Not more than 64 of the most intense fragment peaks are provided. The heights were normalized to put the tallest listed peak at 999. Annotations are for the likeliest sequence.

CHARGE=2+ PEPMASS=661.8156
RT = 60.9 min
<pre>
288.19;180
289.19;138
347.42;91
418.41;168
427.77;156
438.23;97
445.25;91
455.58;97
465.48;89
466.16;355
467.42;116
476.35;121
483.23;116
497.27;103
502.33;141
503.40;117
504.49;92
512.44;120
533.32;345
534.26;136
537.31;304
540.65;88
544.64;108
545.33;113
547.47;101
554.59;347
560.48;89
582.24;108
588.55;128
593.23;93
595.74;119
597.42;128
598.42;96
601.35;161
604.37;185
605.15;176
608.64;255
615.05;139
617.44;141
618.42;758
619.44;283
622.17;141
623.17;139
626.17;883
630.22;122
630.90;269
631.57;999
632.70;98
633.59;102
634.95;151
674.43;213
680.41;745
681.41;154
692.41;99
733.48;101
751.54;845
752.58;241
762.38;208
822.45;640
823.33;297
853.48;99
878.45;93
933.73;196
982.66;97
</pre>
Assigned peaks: 418.41 y4 | 533.32 y5 +D | 680.41 y6 +F | 751.54 y7 +A | 822.45 y8 +A | 597.42 y11++ +AEK(carb) | 483.23 b4-H2O | 534.26 y5 iso1 | 681.41 y6 iso1 | 752.58 y7 iso1 | 823.33 y8 iso1
Likeliest peptide: EAEK(carb)AAFDAAEK (confidence 80%) or none of these (confidence 20%)
Neutral mass: 1321.617 Da

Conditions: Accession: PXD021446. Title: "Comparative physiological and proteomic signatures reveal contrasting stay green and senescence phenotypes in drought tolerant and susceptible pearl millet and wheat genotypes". The study's record names Triticum aestivum and [Pennisetum] glaucum subsp. monodii. Sample conditions: extract: total protein, SDS-PAGE pre-fractionated, in-gel tryptic digest. Protein cleavage by trypsin. Spectra were acquired by CID fragmentation; the instrument was LTQ Orbitrap Elite. Fragment tolerance: 0.5 m/z.